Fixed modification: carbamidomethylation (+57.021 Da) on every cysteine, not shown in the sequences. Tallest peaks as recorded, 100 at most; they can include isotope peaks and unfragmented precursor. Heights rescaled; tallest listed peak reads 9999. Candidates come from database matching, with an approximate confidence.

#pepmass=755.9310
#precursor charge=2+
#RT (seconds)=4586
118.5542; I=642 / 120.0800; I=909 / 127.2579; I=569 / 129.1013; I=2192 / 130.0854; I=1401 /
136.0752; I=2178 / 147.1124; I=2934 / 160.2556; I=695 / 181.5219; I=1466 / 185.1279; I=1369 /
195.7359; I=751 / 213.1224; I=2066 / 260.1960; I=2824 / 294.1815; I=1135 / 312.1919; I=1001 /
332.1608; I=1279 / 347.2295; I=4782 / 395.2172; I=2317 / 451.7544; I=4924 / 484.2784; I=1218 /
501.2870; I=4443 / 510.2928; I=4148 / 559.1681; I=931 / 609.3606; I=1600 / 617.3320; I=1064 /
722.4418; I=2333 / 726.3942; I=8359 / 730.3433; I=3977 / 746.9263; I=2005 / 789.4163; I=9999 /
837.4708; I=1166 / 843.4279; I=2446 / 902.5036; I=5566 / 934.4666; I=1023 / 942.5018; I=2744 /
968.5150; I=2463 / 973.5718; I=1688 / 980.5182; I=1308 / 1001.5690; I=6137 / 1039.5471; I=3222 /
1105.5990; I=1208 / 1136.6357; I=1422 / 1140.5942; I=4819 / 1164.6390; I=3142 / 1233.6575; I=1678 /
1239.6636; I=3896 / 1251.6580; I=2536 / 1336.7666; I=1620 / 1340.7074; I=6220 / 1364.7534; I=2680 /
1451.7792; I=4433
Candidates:
1) K(me3)TVTAMDIVYSLK [high]
Calculated monoisotopic mass: 1509.8477 Da
Precursor error: -0.1 ppm
Matched intensity: 70%
Cleavages seen: 12 of 12
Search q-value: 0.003
Source protein: Histone H4 (TGME49_239260, A0A125YHU4)
Protein positions: 80-92
Residues whose order the peaks leave open: none
Peak labels: 129.1013 is y1-H2O, 130.0854 is y1-NH3, 136.0752 is immonium Y, 147.1124 is y1, 260.1960 is y2, 347.2295 is y3, 395.2172 is b7^2+, 451.7544 is b8^2+, 501.2870 is b9^2+, 510.2928 is y4, 609.3606 is y5, 617.3320 is b11-H2O^2+, 722.4418 is y6, 746.9263 is precursor-H2O^2+, 789.4163 is b7, 837.4708 is y7, 902.5036 is b8, 968.5150 is y8, 973.5718 is a9, 1001.5690 is b9, 1039.5471 is y9, 1136.6357 is a10, 1140.5942 is y10, 1164.6390 is b10, 1233.6575 is b11-H2O, 1239.6636 is y11, 1251.6580 is b11, 1340.7074 is y12, 1364.7534 is b12

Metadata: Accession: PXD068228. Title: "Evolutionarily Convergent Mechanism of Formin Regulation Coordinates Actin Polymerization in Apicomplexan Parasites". The analysed material came from Toxoplasma gondii ME49. Conditions of this sample: strain: ME49; extract: in-gel tryptic digest. The peptides result from digestion with trypsin. The peptides were measured on Orbitrap Eclipse.